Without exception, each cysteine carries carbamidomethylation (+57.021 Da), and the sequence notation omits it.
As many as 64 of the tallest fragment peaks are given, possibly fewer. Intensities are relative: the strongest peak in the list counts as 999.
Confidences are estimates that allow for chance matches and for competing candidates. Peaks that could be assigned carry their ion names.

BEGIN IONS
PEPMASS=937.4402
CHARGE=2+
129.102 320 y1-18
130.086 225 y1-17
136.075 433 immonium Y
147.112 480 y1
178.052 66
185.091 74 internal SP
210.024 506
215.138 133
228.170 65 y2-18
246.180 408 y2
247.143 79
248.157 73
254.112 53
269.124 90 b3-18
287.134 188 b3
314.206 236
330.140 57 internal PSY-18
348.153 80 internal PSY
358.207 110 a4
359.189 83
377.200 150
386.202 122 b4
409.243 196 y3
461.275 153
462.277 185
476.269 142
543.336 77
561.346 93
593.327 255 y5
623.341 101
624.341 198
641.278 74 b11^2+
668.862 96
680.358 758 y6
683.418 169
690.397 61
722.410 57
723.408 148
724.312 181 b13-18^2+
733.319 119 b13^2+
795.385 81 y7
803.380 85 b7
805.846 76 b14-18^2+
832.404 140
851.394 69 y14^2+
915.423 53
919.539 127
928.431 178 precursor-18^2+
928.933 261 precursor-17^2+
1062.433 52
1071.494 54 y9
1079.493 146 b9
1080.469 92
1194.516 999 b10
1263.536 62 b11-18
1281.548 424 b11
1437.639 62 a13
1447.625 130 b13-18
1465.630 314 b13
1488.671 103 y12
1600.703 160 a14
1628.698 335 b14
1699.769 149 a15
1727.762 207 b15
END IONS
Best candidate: ATNVCTRFEDSPSYVK (prob. 99%)
Modifications: only the fixed ones
Chemical formula: C80H124N22O28S
Monoisotopic mass: 1872.8676 Da
Precursor mass error: -0.9 ppm
Protein: SWI/SNF-related matrix-associated actin-dependent regulator of chromatin subfamily A member 5 (Smarca5, Q91ZW3)
Location: 160-175
Organism: Mus musculus
Observed mass: 1872.866 Da
Order not shown by the fragments: A1-T2, C5-R7, F8-E9, P12-S13

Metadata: Sample: Mus musculus. Recorded for this sample: strain: E14TG2a embryonic stem cells; material: nuclear extract; genotype: control (no tagged E2F6); treatment: anti-HA immunoprecipitation. Instrument = Q Exactive Plus.